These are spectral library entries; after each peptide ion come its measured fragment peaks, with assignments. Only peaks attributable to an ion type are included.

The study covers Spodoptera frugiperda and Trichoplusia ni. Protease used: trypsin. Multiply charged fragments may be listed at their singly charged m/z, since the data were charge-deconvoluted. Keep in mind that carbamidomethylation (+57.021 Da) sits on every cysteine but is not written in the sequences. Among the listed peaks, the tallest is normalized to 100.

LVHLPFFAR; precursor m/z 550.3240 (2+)
120.081	15	imm(F)
175.120	11	y(1)
185.164	7	a(2)
332.207	3	b(3)-H2O
350.220	35	b(3)
637.346	100	y(5)
750.433	31	y(6)
887.491	31	y(7)
Match confidence: probable, 95%

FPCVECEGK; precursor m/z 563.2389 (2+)
120.081	15	imm(F)
129.102	4	y(1)-H2O
130.086	3	y(1)-NH3
133.043	2	imm(C(cam))
204.133	8	y(2)
217.134	10	a(2)
230.097	3	internal PC-CO
258.091	4	internal PC
389.149	4	internal CVE
405.160	3	b(3)
493.207	4	y(4)
604.240	3	y(5)-H2O
622.249	15	y(5)
721.319	20	y(6)
881.346	36	y(7)
978.404	100	y(8)
Match confidence: secure, 99%